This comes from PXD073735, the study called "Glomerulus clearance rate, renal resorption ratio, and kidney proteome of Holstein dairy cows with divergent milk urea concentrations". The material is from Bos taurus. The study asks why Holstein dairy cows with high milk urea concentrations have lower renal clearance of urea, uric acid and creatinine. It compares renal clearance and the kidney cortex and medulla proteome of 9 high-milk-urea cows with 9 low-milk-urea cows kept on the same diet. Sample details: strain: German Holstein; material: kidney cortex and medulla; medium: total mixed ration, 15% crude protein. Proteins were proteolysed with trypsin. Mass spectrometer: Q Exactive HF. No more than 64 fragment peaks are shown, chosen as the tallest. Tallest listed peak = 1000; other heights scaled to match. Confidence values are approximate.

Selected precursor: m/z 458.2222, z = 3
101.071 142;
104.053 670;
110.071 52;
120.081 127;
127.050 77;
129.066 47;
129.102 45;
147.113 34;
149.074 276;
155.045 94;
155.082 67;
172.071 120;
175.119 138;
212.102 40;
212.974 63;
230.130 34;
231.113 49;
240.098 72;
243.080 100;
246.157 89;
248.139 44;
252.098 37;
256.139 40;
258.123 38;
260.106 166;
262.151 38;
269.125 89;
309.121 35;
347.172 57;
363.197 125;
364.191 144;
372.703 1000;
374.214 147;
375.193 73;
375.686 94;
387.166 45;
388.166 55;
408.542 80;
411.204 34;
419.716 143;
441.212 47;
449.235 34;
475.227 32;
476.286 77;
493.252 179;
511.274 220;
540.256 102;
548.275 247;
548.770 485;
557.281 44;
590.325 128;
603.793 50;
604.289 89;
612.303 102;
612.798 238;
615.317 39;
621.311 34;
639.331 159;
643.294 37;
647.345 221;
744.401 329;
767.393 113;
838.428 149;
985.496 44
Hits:
- MQQFAQQHQAR (99%)
PTMs: none | Precursor error: -1.3 ppm | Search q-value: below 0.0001 | Species: Bos taurus | Neutral mass: 1371.645 Da
Identified fragments: 175.119 y1, 246.157 y2, 374.214 y3, 511.274 y4, 256.139 y4 2+, 639.331 y5, 767.393 y6, 838.428 y7, 419.716 y7 2+, 985.496 y8, 493.252 y8 2+, 557.281 y9 2+, 621.311 y10 2+, 260.106 b2, 388.166 b3, 375.686 y6-NH3 2+, 411.204 y7-NH3 2+, 548.770 y9-NH3 2+, 612.798 y10-NH3 2+, 243.080 b2-NH3, 347.172 internal QFA, 475.227 internal QQFA, 101.071 Imm-Q, 104.053 Imm-M, 110.071 Imm-H, 120.081 Imm-F
Probably mixed in: GNPGNITSR, 2+, precursor 458.24. Ions: 172.071 b2, 262.151 y2, 269.125 b3, 363.197 y3, 476.286 y4, 590.325 y5, 647.345 y6, 744.401 y7